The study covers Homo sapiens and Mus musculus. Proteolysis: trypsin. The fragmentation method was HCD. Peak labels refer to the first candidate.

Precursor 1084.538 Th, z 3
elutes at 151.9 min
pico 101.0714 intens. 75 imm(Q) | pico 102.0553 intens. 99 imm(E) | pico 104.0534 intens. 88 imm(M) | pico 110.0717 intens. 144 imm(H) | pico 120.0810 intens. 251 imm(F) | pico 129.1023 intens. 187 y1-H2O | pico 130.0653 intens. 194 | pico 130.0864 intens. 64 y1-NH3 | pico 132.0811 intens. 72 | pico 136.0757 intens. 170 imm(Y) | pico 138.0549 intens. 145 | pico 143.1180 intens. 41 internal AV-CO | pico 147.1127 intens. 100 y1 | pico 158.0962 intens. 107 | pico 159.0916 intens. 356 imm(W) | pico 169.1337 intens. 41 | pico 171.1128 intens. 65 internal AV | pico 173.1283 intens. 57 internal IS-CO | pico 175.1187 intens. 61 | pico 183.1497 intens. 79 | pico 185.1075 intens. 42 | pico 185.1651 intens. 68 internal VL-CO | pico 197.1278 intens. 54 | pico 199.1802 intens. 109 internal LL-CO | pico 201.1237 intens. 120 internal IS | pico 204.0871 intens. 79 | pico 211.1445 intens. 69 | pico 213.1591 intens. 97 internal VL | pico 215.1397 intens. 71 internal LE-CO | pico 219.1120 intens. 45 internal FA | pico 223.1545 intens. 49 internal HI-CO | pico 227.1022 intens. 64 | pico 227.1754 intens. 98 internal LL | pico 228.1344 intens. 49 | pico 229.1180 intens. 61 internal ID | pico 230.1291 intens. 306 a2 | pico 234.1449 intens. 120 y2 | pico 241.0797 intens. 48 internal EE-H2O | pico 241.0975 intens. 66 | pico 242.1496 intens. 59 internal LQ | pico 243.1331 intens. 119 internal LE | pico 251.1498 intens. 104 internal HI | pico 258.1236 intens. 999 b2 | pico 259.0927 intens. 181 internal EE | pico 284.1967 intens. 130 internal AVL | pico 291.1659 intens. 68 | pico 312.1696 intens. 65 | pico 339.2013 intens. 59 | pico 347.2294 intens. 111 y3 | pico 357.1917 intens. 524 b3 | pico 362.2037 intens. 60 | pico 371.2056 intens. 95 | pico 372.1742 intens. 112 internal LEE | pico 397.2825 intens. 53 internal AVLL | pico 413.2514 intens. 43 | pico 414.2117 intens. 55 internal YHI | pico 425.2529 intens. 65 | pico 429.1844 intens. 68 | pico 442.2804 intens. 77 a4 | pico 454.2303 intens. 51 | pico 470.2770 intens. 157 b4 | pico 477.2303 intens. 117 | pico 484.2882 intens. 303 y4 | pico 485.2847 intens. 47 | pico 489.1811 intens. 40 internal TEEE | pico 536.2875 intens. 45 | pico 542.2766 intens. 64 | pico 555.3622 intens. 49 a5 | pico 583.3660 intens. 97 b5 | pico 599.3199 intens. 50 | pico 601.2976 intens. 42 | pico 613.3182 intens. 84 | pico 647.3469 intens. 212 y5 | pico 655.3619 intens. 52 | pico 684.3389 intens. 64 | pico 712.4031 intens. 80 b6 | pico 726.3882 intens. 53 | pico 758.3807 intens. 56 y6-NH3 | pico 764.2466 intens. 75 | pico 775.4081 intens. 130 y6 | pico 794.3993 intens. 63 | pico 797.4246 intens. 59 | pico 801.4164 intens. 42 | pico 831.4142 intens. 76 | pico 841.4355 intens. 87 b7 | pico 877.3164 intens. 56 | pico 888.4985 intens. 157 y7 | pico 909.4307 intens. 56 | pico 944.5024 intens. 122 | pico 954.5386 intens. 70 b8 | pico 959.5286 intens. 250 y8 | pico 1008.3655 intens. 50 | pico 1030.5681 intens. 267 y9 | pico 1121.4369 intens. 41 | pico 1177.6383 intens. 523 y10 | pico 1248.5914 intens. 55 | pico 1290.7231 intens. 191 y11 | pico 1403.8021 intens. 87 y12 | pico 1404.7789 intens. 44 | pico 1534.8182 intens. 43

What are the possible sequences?
WAVLLEEIDC[Carbamidomethyl]TEEEMLIFAALQYHISK (confidence 99%)

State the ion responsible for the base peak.
m/z 258.1236 is due to b2, that is, the first 2 residues (WA), charge 1+.

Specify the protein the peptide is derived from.
Fermitin family homolog 1 (Fermt1, P59113, Mus musculus), residues 298 to 324.

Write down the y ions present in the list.
y1, y2, y3, y4, y5, y6, y7, y8, y9, y10, y11 and y12.

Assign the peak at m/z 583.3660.
For m/z 583.3660, the assignment is b5: the first 5 residues (WAVLL), charge 1+.